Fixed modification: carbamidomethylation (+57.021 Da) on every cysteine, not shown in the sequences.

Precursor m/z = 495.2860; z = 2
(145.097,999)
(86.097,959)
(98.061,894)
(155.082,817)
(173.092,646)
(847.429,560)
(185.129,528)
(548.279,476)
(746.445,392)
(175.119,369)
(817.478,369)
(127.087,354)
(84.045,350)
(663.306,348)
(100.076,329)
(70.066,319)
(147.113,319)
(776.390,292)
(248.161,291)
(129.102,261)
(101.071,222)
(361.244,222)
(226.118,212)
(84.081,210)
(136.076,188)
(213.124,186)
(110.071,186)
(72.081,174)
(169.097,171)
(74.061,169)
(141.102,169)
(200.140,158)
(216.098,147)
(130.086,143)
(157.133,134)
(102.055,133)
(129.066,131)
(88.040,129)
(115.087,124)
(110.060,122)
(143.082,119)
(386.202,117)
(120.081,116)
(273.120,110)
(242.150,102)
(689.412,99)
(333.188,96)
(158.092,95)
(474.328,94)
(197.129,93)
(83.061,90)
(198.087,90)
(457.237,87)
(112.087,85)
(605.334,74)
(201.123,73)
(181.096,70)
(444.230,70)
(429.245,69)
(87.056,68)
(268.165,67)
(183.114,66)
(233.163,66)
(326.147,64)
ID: ATAGSQLLTK, almost certain, 99%
Elemental formula: C42H76N12O15
Calculated mass: 988.5553 Da
Bonds covered: 6 of 9
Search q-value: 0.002
From protein: NOmpA Homolog (Drosophila nompA: no mechanoreceptor potential A) (noah-1, Q8T3B7)
Position in protein: 86-95
Taxon: Caenorhabditis elegans
Ions assigned: 74.06 = immonium T, 84.05 = immonium Q-NH3, 84.08 = immonium K-NH3, 86.10 = immonium L/I, 101.07 = immonium Q, 129.10 = y1-H2O+, 130.09 = y1-NH3+, 145.10 = a2+, 147.11 = y1+, 155.08 = b2-H2O+, 173.09 = b2+, 198.09 = int(AGS-H2O), 216.10 = int(AGS), 226.12 = b3-H2O+, 248.16 = y2+, 273.12 = int(GSQ), 361.24 = y3+, 386.20 = int(GSQL), 474.33 = y4+, 746.45 = y7+, 817.48 = y8+

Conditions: The study covers Caenorhabditis elegans and Homo sapiens. The digestion used trypsin. Data were collected with HCD fragmentation on Q Exactive HF.